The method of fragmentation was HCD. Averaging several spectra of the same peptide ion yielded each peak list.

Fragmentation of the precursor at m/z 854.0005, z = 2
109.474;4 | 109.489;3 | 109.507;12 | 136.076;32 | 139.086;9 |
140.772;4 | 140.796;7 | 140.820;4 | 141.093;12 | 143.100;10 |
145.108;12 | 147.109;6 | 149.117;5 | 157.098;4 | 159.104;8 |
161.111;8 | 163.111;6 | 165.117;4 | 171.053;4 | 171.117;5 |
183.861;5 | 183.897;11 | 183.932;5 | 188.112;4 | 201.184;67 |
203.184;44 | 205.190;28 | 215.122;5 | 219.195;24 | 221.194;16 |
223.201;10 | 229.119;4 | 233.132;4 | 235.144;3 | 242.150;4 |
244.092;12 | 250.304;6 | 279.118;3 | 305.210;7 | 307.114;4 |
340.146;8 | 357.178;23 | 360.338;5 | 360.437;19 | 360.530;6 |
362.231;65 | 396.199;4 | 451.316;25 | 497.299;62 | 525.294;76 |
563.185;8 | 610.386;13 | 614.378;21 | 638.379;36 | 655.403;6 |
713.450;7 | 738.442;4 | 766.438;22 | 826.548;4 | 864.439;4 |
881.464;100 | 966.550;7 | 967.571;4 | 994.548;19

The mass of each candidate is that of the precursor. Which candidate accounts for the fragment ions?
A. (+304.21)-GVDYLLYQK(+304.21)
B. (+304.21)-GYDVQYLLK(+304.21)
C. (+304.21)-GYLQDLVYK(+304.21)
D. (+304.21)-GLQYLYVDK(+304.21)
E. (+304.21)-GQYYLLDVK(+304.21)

C, i.e. (+304.21)-GYLQDLVYK(+304.21). The number of matched b and y ions is 2 for A, 3 for B, 9 for C, 3 for D and 2 for E.

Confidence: very strong
Fragment ions:
ion	m/z
imm Y	136.08
int DL	229.12
int LQ	242.15
int QD	244.09
cleaved tag	305.21
int LQD	357.18
b_1	362.23
y_1	451.32
a_2	497.30
b_2	525.29
a_3	610.39
y_2	614.38
b_3	638.38
y_3	713.45
a_4	738.44
b_4	766.44
b_5-NH3	864.44
b_5	881.46
a_6	966.55
b_6	994.55